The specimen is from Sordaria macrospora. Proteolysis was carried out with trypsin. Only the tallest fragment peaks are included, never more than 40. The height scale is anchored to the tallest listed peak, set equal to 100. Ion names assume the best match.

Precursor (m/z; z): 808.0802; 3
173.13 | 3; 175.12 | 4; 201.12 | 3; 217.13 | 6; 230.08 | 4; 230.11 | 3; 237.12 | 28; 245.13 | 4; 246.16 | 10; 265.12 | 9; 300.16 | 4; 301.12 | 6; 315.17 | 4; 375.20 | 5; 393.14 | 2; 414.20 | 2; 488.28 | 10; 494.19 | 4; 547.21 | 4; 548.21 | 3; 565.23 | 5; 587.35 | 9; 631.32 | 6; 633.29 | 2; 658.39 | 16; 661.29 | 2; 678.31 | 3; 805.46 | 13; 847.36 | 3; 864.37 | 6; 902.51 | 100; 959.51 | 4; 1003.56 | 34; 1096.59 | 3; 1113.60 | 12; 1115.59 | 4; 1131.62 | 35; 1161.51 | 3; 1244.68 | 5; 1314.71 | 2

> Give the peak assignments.
175.12 (y1); 246.16 (y2); 375.20 (y3); 488.28 (y4); 587.35 (y5); 658.39 (y6); 805.46 (y7); 902.51 (y8); 1003.56 (y9); 1131.62 (y10); 1244.68 (y11); 265.12 (b2); 494.19 (b4); 565.23 (b5); 678.31 (b6); 864.37 (b8); 1113.60 (y10-H2O); 1314.71 (y12-NH3); 547.21 (b5-H2O); 661.29 (b6-NH3); 847.36 (b8-NH3); 1161.51 (b11-NH3); 237.12 (a2); 173.13 (internal-SL-CO); 201.12 (internal-SL); 217.13 (internal-PF-CO); 230.08 (internal-ND); 230.11 (internal-QT); 245.13 (internal-PF); 300.16 (internal-DAI); 301.12 (internal-NDA); 315.17 (internal-LNS); 414.20 (internal-NDAI)

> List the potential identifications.
TYNDAIDALNSLQTPFAVIEAR
Confidence: 99%

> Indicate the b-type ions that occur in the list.
b2, b4, b5, b6 and b8.

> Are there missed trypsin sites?
No missed sites.